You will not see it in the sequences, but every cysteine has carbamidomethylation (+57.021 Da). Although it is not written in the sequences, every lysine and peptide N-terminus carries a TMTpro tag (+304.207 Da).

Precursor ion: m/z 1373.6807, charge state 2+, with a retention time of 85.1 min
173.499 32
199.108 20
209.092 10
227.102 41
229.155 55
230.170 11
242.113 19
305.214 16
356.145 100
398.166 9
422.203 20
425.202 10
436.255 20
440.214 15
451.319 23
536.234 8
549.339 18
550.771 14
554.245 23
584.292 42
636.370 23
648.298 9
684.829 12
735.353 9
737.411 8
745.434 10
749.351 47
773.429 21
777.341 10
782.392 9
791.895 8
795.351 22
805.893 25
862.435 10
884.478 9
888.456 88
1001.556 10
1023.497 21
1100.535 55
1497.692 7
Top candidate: MLSHDPDPNGELLPGSPTPEEPI, 99%
Modifications: only the fixed ones
Chemical formula: C114[13C]7H189N27[15N]2O41S
Calculated monoisotopic mass: 2745.3492 Da
Precursor error: -0.9 ppm
Cleavages seen: 12 of 22
Organism: Rattus norvegicus
Residues the ladder does not order: P6-D7, P8-E11, P14-S16, P17-T18, P19-E21, P22-I23
Assignments: 199.108 -> internal-PT, 209.092 -> internal-PE-H2O, 227.102 -> internal-PE, 229.155 -> y2+, 242.113 -> internal-PGS, 305.214 -> intact tag, 356.145 -> internal-PEE, 398.166 -> internal-PNGE, 425.202 -> internal-PTPE, 436.255 -> b1+, 440.214 -> internal-PGSPT, 549.339 -> b2+, 554.245 -> internal-PTPEE, 584.292 -> y5+, 636.370 -> b3+, 745.434 -> a4+, 749.351 -> b11++, 773.429 -> b4+, 782.392 -> y7+, 805.893 -> b12++, 862.435 -> b13++, 888.456 -> b5+, 1023.497 -> y10+, 1100.535 -> b7+, 1497.692 -> b11+

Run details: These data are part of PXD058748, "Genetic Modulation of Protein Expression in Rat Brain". Material from Rattus norvegicus was analysed. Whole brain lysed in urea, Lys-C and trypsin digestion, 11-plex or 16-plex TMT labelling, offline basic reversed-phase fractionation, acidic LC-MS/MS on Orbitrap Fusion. Sample details: material: whole brain. enzyme=trypsin. Peptides were fragmented with HCD and the spectra were recorded on Orbitrap Fusion.